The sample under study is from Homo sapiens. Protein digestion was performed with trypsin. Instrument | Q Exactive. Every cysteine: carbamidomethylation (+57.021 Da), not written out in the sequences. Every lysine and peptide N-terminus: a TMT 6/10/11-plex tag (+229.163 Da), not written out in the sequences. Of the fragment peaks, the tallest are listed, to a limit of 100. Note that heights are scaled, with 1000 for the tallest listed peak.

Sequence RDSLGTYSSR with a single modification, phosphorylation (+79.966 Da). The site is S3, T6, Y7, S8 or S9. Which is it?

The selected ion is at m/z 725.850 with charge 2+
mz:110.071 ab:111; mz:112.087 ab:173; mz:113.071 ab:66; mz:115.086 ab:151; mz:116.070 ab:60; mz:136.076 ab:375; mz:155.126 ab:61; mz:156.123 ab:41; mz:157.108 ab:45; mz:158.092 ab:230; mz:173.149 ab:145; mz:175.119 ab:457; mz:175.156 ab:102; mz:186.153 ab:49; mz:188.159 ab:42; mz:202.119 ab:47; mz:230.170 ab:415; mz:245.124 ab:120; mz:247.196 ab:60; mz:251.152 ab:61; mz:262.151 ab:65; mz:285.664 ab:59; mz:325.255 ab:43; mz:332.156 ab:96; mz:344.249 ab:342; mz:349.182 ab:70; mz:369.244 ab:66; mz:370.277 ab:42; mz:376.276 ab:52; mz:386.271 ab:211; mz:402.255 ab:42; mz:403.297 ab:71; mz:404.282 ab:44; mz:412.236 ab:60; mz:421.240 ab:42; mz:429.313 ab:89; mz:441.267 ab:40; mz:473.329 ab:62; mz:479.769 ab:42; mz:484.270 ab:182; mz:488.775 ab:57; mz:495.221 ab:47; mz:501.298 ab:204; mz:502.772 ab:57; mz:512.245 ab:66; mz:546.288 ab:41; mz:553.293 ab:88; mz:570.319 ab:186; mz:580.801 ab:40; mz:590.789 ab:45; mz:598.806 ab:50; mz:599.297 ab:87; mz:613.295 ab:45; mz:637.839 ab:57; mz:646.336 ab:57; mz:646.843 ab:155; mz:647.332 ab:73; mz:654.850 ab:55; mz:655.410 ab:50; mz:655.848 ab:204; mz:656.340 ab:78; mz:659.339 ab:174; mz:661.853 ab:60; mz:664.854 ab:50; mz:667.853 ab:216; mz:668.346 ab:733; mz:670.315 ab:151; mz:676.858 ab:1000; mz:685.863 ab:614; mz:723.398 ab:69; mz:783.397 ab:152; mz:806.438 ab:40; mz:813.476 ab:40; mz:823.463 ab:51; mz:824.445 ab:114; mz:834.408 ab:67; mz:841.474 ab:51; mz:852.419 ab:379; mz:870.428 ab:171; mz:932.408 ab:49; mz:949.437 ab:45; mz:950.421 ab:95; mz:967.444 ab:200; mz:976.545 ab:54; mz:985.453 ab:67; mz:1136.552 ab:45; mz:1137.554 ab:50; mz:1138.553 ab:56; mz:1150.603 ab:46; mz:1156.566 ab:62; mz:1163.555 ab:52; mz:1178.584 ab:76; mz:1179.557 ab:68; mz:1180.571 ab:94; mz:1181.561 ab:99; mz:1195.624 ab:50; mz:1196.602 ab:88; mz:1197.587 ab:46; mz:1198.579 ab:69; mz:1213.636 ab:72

RDS(+79.97)LGTYSSR, modified at S3. With the modification on S3 there is a fit to y5 at 613.295, y6 at 670.315 and y7 at 783.397; with it on T6 there is not. The ion evidence from y4 at 512.245, y6 at 670.315 and y7 at 783.397 matches a modified S3 and not a modification on Y7. S3 accounts for y3 at 349.182, y6 at 670.315 and y7 at 783.397, which S8 cannot do.

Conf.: 99%
Interpreted peaks: y1 = 175.12 | y2 = 262.15 | y3 = 349.18 | y4 = 512.25 | y5 = 613.30 | y6 = 670.32 | y7 = 783.40 | b1 = 386.27 | b2 = 501.30 | y1-H2O = 157.11 | y1-NH3 = 158.09 | y2-NH3 = 245.12 | y3-NH3 = 332.16 | y4-NH3 = 495.22 | y8-H3PO4 = 852.42 | y9-H3PO4 = 967.44 | b2-NH3 = 484.27 | b3-H3PO4 = 570.32 | b6-H3PO4 = 841.47 | b6-H3PO4++ = 421.24 | b7-H3PO4++ = 502.77 | b8-H3PO4++ = 546.29 | precursor-H3PO4++ = 676.86 | R-NH3 immonium = 112.09 | Y immonium = 136.08 | intact tag = 230.17